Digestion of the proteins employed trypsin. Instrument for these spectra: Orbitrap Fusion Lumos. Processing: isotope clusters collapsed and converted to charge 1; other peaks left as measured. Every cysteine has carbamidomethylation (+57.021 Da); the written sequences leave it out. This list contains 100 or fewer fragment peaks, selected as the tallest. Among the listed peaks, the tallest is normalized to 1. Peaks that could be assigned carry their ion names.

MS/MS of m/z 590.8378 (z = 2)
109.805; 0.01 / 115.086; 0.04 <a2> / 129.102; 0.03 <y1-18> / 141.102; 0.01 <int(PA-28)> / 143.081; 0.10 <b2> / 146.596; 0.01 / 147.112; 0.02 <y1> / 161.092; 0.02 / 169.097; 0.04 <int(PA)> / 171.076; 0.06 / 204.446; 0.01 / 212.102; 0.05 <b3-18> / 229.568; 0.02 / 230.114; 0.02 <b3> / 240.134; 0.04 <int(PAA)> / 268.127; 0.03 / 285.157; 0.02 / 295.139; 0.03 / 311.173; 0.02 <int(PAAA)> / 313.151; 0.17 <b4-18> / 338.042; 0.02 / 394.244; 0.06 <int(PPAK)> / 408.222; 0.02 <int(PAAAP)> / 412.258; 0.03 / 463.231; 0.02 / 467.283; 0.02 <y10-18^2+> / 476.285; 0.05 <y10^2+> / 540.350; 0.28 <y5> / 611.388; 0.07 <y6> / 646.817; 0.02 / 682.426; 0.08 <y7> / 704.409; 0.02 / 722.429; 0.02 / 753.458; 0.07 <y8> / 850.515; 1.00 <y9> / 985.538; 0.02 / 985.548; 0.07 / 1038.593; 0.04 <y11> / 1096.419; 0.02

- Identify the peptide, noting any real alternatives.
  AASTPAAAPPAKK 99%

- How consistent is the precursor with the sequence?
  Calculation gives m/z 590.8379, hence an error of -0.1 ppm.

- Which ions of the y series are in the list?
  y1, y5, y6, y7, y8, y9, y10 and y11.

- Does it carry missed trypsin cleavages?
  Missed sites: 1, after K12.